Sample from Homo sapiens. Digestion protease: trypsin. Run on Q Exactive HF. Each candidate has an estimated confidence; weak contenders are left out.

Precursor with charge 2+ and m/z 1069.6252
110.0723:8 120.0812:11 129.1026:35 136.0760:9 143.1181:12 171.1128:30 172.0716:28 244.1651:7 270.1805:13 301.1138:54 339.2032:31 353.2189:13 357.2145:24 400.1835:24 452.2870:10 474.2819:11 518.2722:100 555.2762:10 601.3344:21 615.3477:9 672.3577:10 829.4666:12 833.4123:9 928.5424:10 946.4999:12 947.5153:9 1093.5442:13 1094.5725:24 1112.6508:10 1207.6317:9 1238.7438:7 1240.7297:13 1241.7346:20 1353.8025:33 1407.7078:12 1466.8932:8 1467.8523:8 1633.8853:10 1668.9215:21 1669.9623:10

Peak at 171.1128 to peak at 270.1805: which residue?
Observed 99.0677, residue mass 99.0684, matched to valine (V).

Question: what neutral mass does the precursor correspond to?
Computed: 2137.236 Da. Method: (m/z − 1.00728) × 2.

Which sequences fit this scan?
1. GIVSLSDILQALVLTGGEKKP | high, 99%

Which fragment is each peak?
143.1181 is a2 | 171.1128 is b2 | 244.1651 is y2 | 270.1805 is b3 | 339.2032 is b4-18 | 357.2145 is b4 | 452.2870 is b5-18 | 615.3477 is y6 | 672.3577 is b7 | 829.4666 is y8 | 928.5424 is y9 | 1112.6508 is y11 | 1240.7297 is y12 | 1353.8025 is y13 | 1466.8932 is y14 | 1668.9215 is y16

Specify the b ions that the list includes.
b2, b3, b4 and b7.